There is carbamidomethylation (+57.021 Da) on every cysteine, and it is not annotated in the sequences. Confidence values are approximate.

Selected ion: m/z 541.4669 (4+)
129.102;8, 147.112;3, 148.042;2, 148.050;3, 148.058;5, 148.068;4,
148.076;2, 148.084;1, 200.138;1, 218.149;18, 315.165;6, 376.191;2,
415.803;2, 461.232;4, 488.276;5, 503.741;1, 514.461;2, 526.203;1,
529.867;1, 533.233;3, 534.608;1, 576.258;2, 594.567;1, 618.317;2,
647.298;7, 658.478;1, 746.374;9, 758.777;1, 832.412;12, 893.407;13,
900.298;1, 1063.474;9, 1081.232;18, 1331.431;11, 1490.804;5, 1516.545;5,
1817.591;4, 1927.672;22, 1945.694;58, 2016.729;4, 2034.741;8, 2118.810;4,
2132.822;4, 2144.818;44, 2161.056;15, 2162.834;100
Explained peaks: 2162.834 = parent, 1945.694 = b(19), 1927.672 = b(19)-H2O, 218.149 = y(2), 832.412 = y(9), 1331.431 = b(12), 129.102 = y(1)-H2O, 2034.741 = y(20), 647.298 = y(7), 315.165 = y(3)-H2O, 1516.545 = b(14), 461.232 = y(5), 2016.729 = b(20), 147.112 = y(1), 576.258 = y(6), 758.777 = b(14)²⁺, 529.867 = b(15)³⁺, 200.138 = y(2)-H2O
Candidate: KGTGDCSDEEVDGKADGADAK + a calcium ion in place of two protons (+37.947 Da) (site open), probability 40%

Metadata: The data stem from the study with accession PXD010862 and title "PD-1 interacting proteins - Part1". The sample was taken from Mus musculus. Sample details: material: CD4+ effector T cells; extract: Strep-Tactin affinity purification of PD-1 complexes. Peptides were generated by digestion with trypsin. Instrument used: Orbitrap Fusion Lumos. Where isotope peaks gave a fragment's charge, it was converted to its singly charged m/z.